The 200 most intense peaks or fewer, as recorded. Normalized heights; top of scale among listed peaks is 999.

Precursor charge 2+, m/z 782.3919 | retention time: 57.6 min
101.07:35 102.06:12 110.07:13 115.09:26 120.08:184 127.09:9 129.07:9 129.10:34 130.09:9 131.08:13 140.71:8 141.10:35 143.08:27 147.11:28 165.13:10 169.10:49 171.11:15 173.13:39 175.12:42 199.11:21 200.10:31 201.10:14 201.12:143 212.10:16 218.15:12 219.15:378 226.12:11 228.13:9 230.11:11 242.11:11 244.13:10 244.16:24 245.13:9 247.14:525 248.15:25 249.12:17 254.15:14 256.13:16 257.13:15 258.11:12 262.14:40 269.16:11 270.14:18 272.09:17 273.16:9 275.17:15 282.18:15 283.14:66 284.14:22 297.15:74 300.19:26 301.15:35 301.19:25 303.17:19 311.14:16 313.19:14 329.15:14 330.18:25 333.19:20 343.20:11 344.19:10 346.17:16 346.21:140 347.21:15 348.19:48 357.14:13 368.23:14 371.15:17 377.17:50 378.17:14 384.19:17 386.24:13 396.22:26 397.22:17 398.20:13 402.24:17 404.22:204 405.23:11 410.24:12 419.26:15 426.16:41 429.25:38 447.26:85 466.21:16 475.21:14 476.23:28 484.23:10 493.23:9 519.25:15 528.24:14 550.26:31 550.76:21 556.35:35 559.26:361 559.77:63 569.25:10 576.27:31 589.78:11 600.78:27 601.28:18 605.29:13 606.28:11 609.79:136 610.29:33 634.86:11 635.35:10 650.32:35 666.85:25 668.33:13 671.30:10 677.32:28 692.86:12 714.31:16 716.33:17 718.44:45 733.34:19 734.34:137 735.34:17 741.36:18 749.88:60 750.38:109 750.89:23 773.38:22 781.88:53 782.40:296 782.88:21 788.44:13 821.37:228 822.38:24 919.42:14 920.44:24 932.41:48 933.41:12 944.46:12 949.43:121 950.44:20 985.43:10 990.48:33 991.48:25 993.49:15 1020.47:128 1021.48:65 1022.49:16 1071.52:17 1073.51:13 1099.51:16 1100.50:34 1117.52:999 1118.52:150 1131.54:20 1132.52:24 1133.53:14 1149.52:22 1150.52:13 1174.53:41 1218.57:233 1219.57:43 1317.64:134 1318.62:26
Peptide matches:
1. FVVTPAQSGTGDAGTR (prob. 0.99)
Theoretical neutral mass: 1562.7689 Da | Precursor mass error: +0.2 ppm | Share of listed intensity explained: 70% | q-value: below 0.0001 | Protein's organism: Mus musculus | Order not shown by the fragments: F1-V2, G14-T15
Labelled peaks: 101.07 imm. Q, 120.08 imm. F, 129.07 int(AG), 141.10 int(PA-CO), 169.10 int(PA), 171.11 int(TP-CO), 173.13 int(VT-CO), 175.12 y1, 199.11 int(TP), 200.10 int(AQ), 201.12 int(VT), 212.10 int(AGT-H2O), 219.15 a2, 230.11 int(AGT), 247.14 b2, 248.15 b2 iso1, 270.14 int(TPA), 282.18 int(VVT-H2O), 297.15 int(PAQ), 300.19 int(VVT), 333.19 y3, 346.21 b3, 347.21 b3 iso1, 384.19 int(PAQS), 398.20 int(TPAQ), 404.22 y4, 405.23 y4 iso1, 419.26 a4, 429.25 b4-H2O, 447.26 b4, 466.21 y10-H2O(2+), 475.21 y10(2+), 519.25 y5, 550.26 y12-H2O(2+), 550.76 y12-H2O(2+) iso1, 559.26 y12(2+), 559.77 y12(2+) iso1, 576.27 y6, 600.78 y13-H2O(2+), 601.28 y13-H2O(2+) iso1, 609.79 y13(2+), 610.29 y13(2+) iso1, 650.32 y14-H2O(2+), 677.32 y7, 716.33 y8-H2O, 734.34 y8, 773.38 parent-H2O(2+), 821.37 y9, 822.38 y9 iso1, 932.41 y10-NH3, 933.41 y10-NH3 iso1, 949.43 y10, 950.44 y10 iso1, 1020.47 y11, 1099.51 y12-H2O, 1100.50 y12-NH3, 1117.52 y12, 1118.52 y12 iso1, 1218.57 y13, 1219.57 y13 iso1, 1317.64 y14

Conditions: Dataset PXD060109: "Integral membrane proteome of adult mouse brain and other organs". Taxonomy: Mus musculus. Experimental condition: genotype: wild type; material: heart; extract: integral membrane fraction (carbonate-extracted); time: adult. Proteins were proteolysed with trypsin.